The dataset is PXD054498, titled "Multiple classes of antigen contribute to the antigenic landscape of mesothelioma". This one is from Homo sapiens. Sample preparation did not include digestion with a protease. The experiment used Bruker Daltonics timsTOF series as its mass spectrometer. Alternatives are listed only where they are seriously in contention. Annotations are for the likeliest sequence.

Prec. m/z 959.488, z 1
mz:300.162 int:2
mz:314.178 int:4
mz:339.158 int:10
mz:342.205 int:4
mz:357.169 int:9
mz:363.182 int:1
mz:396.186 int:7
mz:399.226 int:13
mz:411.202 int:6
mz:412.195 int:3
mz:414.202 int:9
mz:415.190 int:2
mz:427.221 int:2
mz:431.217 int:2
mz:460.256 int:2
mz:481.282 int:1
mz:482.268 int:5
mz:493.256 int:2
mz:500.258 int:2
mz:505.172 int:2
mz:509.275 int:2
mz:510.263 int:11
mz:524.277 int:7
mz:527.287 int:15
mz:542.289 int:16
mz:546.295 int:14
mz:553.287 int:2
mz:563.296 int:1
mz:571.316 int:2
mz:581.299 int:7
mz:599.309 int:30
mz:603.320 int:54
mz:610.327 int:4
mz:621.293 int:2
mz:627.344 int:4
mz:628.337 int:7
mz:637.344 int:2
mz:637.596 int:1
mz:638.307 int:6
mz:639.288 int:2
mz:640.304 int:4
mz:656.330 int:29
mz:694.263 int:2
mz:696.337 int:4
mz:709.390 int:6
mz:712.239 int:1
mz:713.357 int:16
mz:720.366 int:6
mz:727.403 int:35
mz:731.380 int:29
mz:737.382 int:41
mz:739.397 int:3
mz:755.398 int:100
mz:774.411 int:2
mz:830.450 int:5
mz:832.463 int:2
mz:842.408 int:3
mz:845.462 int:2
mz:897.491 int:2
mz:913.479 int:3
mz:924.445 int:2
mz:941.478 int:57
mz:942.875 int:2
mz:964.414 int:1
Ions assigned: 546.295 is y5 | 603.320 is y6 +G | 731.380 is y7 +Q | 830.450 is y8 +V | 357.169 is b3 +EVQ | 414.202 is b4 +G | 542.289 is b5 +K | 599.309 is b6 +G | 656.330 is b7 +G | 755.398 is b8 +V | 396.186 is b4-H2O | 524.277 is b5-H2O | 581.299 is b6-H2O | 737.382 is b8-H2O | 571.316 is a6 | 628.337 is a7 | 727.403 is a8 | 941.478 is precursor-H2O | 300.162 is int GKGG | 314.178 is int QGK | 342.205 is int KGGV
Best hit: EVQGKGGVW, 0.99
PTMs: none
Molecular formula: C43H66N12O13
Monoisotopic mass: 958.4872 Da
Matched intensity: 74%
Source protein: Paraneoplastic antigen Ma2 (PNMA2, Q9UL42)
Location: 81-89
Observed mass: 958.481 Da